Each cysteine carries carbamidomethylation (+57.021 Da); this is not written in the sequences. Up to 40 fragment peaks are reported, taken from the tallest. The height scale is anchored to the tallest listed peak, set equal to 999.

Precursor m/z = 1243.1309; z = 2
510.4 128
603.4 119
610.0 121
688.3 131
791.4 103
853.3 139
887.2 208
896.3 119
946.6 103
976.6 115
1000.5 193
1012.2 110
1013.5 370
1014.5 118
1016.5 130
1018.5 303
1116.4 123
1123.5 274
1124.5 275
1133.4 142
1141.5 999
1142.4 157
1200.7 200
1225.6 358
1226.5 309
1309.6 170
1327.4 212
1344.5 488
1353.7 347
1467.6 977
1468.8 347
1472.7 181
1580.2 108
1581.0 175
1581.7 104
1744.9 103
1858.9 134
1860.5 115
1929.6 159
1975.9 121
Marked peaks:
mz,ion
510.4,y4
791.4,y13++
853.3,y7
887.2,b9-H2O
1000.5,b10-H2O
1013.5,y8
1014.5,y8 isotope
1018.5,b10
1123.5,y9-H2O
1124.5,y9-NH3
1141.5,y9
1142.4,y9 isotope
1344.5,b13
1353.7,y11
1467.6,y12
1472.7,b14
1744.9,b16-NH3
1858.9,y15
1975.9,b18
ID: AGVLSQADYLNLVQCETLEDLK(+6.02)
Posterior probability: 90%
Mods: a heavy SILAC label on K22; Elemental formula: C101[13C]6H175N27O38S; Theoretical neutral mass: 2484.2513 Da; Mass error: -1.6 ppm; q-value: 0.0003; Precursor neutral mass: 2484.247 Da; Residues whose order the peaks leave open: A1-A7, D8-Y9, L12-V13, E16-L18, E19-K22

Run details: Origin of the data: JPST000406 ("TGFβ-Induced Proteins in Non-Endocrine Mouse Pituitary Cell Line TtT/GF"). The biological material was derived from Mus musculus. Protein digestion was performed with trypsin. Instrument = LTQ Orbitrap. Fragment tolerance: 0.5 m/z.